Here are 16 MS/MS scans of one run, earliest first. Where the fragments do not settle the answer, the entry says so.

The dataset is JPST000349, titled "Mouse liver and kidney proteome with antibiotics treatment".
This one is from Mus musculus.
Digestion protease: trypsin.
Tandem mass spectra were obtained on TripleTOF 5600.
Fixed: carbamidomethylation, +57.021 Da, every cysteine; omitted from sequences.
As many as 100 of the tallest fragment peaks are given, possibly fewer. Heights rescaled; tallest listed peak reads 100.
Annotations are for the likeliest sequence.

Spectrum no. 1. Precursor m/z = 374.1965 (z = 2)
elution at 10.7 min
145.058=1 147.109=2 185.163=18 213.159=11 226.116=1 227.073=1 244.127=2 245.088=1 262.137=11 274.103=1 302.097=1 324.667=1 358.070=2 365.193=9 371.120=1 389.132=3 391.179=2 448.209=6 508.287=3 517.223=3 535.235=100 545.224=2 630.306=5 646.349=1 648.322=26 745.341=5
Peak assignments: y5 = 535.235; y6 = 648.322; a2 = 185.163; y2 = 262.137; b2 = 213.159; prec-H2O²⁺ = 365.193; y4 = 448.209; y6-H2O = 630.306; int SGED = 389.132; y5-H2O = 517.223; y2-H2O = 244.127; y3 = 391.179; y6²⁺ = 324.667; int SGE = 274.103; int GED = 302.097
Interpretation: VLSGEDK (firm, 99%)

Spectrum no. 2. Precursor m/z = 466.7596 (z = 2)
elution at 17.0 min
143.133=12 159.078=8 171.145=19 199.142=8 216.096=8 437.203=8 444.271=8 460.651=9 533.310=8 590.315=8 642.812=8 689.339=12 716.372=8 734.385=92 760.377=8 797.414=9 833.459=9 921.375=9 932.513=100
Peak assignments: y8 = 734.385; y9 = 833.459; b2 = 199.142; y5 = 533.310; y6 = 590.315; y8-H2O = 716.372
Interpretation: VVGSGSALSR (good, 90%)

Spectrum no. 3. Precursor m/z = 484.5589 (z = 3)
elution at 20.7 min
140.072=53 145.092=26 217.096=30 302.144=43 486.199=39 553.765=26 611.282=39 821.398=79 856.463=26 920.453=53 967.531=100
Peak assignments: y6 = 821.398; y7 = 920.453; y9²⁺ = 611.282; y8²⁺ = 553.765; y7-CH4SO = 856.463
Interpretation: ETDWVRQEM(+15.99)NK (good, 90%)

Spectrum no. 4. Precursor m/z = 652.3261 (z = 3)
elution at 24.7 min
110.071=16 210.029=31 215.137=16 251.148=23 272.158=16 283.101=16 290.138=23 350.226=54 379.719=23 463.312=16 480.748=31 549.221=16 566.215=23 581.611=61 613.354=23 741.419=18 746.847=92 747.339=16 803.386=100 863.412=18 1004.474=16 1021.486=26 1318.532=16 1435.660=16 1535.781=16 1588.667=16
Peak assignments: y15²⁺ = 803.386; y14²⁺ = 746.847; y16³⁺ = 581.611; b3 = 350.226; y8²⁺ = 480.748; y6²⁺ = 379.719; y5-NH3 = 613.354; y16-NH3²⁺ = 863.412; y6-NH3 = 741.419; immonium H = 110.071; b4 = 463.312; y13 = 1435.660
Interpretation: VIHLGEGSSDSDQAIRDR (good, 90%)

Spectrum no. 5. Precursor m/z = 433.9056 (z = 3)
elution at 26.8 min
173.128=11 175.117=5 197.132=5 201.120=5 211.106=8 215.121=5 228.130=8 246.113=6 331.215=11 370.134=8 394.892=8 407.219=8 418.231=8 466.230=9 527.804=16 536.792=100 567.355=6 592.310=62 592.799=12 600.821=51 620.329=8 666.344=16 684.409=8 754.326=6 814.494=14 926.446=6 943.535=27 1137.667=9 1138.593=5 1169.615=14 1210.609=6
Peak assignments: y9²⁺ = 536.792; y10-NH3²⁺ = 592.310; y10²⁺ = 600.821; y8 = 943.535; y7 = 814.494; y3 = 331.215; b2-NH3 = 211.106; b2 = 228.130; y1 = 175.117
Interpretation: VQEEIDRVVGR (firm, 99%)

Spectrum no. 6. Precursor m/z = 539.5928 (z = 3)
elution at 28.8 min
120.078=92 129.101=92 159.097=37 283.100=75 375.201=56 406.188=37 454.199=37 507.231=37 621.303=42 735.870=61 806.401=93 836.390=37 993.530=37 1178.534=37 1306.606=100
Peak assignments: y11 = 1306.606; y7 = 806.401; immonium F = 120.078; y1-H2O = 129.101; y6²⁺ = 375.201; b6²⁺ = 406.188; y10 = 1178.534
Interpretation: FYKNEEGTWSVEK (good, 90%)

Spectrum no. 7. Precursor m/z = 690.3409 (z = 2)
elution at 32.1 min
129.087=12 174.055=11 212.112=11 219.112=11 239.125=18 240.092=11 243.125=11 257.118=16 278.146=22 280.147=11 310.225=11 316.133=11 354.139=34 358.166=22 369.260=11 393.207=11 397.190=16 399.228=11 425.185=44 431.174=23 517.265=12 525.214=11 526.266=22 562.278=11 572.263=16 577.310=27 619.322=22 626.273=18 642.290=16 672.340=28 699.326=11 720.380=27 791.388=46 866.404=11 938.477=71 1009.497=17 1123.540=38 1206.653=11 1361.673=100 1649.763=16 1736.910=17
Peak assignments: y9 = 938.477; y8 = 791.388; b4-NH3 = 425.185; y11 = 1123.540; b3-NH3 = 354.139; y7 = 720.380; y6 = 619.322; y10 = 1009.497; b2 = 257.118; b6-H2O = 642.290; y11²⁺ = 562.278
Interpretation: QQNAFATVNAGMK (good, 90%)

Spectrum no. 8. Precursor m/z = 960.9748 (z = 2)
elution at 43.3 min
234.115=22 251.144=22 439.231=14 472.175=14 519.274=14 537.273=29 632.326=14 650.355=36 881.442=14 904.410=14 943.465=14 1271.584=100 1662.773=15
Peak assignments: y11 = 1271.584; b6 = 650.355; b5 = 537.273; y3 = 439.231; b5-H2O = 519.274
Interpretation: IHGQTIPSDGDIFTYTR (tentative, 60%)

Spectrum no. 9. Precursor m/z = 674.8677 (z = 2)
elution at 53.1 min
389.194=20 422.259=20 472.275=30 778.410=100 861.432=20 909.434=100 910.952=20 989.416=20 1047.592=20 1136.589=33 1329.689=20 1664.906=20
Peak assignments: y6 = 778.410; y7 = 909.434; y9 = 1136.589
Interpretation: LVNIMPYELTR (good, 90%)

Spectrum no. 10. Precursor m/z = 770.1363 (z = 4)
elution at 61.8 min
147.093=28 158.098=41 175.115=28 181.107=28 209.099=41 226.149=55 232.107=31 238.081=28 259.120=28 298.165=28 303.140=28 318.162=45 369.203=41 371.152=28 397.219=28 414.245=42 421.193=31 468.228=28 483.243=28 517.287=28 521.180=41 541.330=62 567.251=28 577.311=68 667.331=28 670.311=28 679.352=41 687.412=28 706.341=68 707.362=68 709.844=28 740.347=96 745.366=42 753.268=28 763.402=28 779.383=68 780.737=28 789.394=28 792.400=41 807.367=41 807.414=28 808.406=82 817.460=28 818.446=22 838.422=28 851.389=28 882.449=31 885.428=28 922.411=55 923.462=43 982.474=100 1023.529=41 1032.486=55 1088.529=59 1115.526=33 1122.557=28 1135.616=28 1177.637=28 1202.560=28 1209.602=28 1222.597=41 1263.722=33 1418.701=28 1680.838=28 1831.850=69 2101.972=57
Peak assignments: y8 = 982.474; y6 = 740.347; y15 = 1831.850; b5 = 577.311; b6 = 706.341; b4 = 414.245; y17²⁺ = 1023.529; b11-H2O = 1115.526; y3 = 421.193; b7 = 807.414; b4-NH3 = 397.219; y12²⁺ = 709.844; b7-H2O = 789.394; y14-NH3²⁺ = 851.389; y12 = 1418.701
Interpretation: SRGIYETPAGTILYHAHLDIEAFTMDR (good, 90%)

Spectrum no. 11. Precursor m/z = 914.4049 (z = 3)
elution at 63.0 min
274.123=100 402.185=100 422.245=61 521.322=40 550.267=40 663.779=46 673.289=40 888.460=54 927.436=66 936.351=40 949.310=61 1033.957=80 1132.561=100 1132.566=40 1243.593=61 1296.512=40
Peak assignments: b2 = 274.123; b3 = 402.185; y19²⁺ = 1033.957; y11-NH3 = 1243.593; y4 = 422.245; y8 = 888.460; y10 = 1132.566
Interpretation: LCQLCPGCGCSSTQPFFGYVGAFK (good, 90%)

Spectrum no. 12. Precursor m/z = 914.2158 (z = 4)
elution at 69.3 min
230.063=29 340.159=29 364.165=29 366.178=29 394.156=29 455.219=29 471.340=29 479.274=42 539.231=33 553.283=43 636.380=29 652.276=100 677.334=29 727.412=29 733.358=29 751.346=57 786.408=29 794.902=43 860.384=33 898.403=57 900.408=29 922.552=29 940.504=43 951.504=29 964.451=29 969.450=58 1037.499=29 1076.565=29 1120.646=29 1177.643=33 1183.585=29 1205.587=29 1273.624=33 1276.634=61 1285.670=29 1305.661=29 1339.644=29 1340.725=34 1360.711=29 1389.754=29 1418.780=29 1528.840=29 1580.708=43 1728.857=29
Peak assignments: y7 = 652.276; y10 = 969.450; y8 = 751.346; y9 = 898.403; b14²⁺ = 794.902; y16 = 1580.708; y3 = 364.165; y15²⁺ = 733.358; b14-NH3²⁺ = 786.408; b8 = 964.451; y12 = 1183.585; b10 = 1205.587
Interpretation: FTYPSRPDIQVLNGLSVSVDPGQTLAFVGSSGCGK (good, 90%)

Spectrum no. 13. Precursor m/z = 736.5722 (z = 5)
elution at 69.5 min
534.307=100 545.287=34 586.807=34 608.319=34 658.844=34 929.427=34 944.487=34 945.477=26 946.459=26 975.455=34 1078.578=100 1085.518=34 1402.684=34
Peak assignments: y4 = 534.307; y9 = 1078.578; b11²⁺ = 658.844; y10²⁺ = 608.319
Interpretation: TIQELDRFANQILSYGAELDADHPGFKDPVYR (tentative, 60%)

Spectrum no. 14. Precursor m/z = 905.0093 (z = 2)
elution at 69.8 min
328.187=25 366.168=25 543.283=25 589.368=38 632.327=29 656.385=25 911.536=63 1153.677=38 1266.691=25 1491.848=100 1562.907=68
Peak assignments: y15 = 1491.848; y16 = 1562.907; y8 = 911.536; b6 = 543.283; b7 = 656.385
Interpretation: FVAPGALGNAPWVALVAR (good, 90%)

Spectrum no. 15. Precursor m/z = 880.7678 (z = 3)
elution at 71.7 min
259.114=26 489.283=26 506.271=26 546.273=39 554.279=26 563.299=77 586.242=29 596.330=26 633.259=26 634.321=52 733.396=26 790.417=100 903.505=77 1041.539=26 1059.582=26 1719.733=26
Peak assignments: y8 = 790.417; y9 = 903.505; y5 = 563.299; y6 = 634.321; y5-NH3 = 546.273; y4 = 506.271; y7 = 733.396; y11 = 1059.582
Interpretation: GGYDVEIQNITDEFGVLGVAGPYAR (good, 90%)

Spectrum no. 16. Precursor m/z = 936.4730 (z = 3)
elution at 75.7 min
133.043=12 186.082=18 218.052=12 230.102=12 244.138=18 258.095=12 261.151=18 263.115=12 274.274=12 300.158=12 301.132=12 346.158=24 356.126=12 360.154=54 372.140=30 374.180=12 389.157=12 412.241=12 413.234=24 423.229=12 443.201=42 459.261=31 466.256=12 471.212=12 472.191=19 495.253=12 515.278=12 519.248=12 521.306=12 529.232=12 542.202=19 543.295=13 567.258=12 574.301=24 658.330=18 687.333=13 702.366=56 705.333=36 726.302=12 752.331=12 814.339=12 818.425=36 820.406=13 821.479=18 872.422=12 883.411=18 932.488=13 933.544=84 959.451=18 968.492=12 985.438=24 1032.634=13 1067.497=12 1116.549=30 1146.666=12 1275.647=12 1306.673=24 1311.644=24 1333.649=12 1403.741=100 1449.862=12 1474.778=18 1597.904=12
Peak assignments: y12 = 1403.741; y8 = 933.544; y12²⁺ = 702.366; int PFD = 360.154; int PTFL = 459.261; y11 = 1306.673; y23²⁺ = 1311.644; y2 = 261.151; y13 = 1474.778; immonium C(cam) = 133.043; int IAD = 300.158; y4 = 521.306; b7-NH3 = 726.302; y10 = 1146.666; b12 = 1333.649
Interpretation: GQPFDPTFLIGCAPCNVIADILFNK (good, 90%)